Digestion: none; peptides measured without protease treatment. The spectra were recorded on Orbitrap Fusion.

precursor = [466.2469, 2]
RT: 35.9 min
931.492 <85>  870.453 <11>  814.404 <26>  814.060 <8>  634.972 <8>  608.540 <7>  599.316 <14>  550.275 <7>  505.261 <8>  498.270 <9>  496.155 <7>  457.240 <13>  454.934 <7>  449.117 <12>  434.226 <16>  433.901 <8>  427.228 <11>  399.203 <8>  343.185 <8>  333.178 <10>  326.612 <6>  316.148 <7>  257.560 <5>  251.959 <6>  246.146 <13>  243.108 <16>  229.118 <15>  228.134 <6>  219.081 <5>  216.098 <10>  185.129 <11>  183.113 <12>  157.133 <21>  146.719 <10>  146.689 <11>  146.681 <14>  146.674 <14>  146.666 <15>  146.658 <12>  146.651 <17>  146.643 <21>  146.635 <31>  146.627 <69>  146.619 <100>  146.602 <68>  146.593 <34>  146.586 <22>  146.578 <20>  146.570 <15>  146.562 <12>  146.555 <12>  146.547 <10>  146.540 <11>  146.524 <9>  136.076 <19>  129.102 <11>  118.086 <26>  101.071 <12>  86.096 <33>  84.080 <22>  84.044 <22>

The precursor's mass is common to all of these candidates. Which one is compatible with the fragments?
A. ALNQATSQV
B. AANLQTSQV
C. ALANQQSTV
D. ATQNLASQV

Selected: A, ALNQATSQV. Matching b and y ions: 10 for A, 7 for B, 5 for C and 5 for D.

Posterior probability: 0.99
Fragment annotation:
m/z 84.044: imm(Q-NH3)
m/z 86.096: imm(L/I)
m/z 101.071: imm(Q)
m/z 118.086: y1
m/z 157.133: a2
m/z 185.129: b2
m/z 228.134: y2-H2O
m/z 229.118: y2-NH3
m/z 246.146: y2
m/z 316.148: y3-NH3
m/z 333.178: y3
m/z 427.228: b4
m/z 434.226: y4
m/z 457.240: p-H2O++
m/z 498.270: b5
m/z 505.261: y5
m/z 599.316: b6
m/z 814.404: b8
m/z 931.492: p